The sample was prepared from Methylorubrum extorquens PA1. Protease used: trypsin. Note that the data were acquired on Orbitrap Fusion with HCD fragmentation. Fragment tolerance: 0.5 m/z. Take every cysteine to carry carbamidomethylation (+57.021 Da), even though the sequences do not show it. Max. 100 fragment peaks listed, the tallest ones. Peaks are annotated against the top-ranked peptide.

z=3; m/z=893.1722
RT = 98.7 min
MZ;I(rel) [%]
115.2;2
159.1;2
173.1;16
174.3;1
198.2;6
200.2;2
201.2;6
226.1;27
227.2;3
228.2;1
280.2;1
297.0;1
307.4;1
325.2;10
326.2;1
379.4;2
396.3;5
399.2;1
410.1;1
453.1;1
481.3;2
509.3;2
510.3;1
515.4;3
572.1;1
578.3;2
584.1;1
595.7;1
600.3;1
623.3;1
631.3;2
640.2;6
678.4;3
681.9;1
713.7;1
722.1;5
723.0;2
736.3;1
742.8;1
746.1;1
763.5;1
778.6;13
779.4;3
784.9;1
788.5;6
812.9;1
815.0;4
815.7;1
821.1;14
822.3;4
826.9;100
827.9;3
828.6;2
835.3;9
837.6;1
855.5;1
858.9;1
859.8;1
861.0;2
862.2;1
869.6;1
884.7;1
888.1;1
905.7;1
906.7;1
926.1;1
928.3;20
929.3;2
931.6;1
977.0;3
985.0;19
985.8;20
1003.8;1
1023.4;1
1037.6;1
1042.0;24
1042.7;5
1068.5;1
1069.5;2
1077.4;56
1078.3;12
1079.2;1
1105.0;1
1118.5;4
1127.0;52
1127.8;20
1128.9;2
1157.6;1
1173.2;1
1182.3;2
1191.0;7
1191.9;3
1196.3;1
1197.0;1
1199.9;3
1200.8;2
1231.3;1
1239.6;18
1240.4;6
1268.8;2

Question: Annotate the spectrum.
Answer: 515.4 y5; 1199.9 y11; 678.4 y12++; 722.1 y13++; 778.6 y14++; 835.3 y15++; 928.3 y16++; 985.0 y17++; 1042.0 y18++; 1077.4 y19++; 1127.0 y20++; 1191.0 y21++; 1239.6 y22++; 826.9 y22+++; 201.2 b2; 173.1 a2; 1200.8 y11 isotope

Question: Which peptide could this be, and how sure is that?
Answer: TVPQVALNWLLSRPTVCNIVIGAR, 0.99

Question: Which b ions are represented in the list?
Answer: b2.